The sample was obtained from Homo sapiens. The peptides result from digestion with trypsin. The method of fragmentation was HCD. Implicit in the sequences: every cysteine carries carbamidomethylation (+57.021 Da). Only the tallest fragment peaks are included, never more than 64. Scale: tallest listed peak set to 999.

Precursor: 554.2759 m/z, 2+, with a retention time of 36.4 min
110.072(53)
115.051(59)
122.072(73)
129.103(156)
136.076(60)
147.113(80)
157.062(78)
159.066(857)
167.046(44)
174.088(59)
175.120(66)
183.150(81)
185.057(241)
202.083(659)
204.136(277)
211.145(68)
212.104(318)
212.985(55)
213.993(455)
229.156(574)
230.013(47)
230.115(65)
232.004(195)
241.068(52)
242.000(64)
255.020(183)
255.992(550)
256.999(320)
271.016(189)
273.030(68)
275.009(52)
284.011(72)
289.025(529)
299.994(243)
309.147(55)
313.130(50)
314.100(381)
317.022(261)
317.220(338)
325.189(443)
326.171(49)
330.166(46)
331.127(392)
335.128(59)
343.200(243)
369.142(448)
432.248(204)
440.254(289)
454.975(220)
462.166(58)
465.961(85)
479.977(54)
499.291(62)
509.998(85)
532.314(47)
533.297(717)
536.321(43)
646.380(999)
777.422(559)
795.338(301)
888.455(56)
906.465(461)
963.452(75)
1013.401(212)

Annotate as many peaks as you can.
646.380 = y6, 533.297 = y5, 202.083 = b2, 777.422 = y7, 906.465 = y8, 331.127 = b3, 314.100 = b3-NH3, 317.220 = y3, 204.136 = y2, 185.057 = b2-NH3, 432.248 = y4, 129.103 = y1-H2O, 147.113 = y1, 174.088 = a2, 462.166 = b4, 888.455 = y8-H2O, 330.166 = internal ITN(+0.98)

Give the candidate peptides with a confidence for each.
#1 SNEMITN(+0.98)LGK | 99%